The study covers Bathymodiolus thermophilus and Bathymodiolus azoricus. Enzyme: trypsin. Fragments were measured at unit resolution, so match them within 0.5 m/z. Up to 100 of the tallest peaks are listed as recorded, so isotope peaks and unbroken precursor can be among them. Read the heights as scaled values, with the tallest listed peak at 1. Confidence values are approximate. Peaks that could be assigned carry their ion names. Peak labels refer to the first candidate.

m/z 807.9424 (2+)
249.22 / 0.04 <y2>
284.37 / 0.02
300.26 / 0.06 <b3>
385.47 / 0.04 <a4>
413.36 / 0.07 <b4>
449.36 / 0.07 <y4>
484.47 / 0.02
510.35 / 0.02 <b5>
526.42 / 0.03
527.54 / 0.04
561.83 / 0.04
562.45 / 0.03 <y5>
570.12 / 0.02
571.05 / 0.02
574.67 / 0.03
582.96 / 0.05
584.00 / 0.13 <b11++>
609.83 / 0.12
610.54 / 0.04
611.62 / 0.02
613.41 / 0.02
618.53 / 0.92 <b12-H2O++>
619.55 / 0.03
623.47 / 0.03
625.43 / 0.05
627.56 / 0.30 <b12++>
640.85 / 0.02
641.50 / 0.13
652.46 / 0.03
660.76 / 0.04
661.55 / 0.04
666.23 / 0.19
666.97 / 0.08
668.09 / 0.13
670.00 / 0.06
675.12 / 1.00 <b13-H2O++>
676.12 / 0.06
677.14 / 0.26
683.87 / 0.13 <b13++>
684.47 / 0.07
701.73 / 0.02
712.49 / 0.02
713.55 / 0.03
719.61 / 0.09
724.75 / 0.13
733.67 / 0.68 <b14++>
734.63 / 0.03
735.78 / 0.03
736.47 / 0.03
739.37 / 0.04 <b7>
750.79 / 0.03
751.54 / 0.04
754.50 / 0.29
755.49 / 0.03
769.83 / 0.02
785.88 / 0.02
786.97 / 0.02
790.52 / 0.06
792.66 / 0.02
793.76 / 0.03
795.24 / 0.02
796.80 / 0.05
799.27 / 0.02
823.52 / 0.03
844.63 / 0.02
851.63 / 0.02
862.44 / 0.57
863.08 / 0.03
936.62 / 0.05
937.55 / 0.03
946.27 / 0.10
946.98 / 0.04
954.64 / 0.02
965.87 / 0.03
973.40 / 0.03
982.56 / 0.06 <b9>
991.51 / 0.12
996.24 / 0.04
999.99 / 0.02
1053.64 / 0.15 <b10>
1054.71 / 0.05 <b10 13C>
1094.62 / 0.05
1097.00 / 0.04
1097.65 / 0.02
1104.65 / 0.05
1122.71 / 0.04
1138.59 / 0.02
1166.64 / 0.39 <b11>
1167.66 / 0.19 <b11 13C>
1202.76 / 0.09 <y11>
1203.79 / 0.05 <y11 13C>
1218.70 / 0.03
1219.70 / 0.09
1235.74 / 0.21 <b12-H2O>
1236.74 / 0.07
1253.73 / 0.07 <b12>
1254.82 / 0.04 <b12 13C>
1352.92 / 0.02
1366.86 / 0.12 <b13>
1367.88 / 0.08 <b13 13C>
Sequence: IADLPTKDQAISIVM, probability 50%; else IADLPTKDQAISLVM, probability 50%
Leucine and isoleucine cannot be told apart here.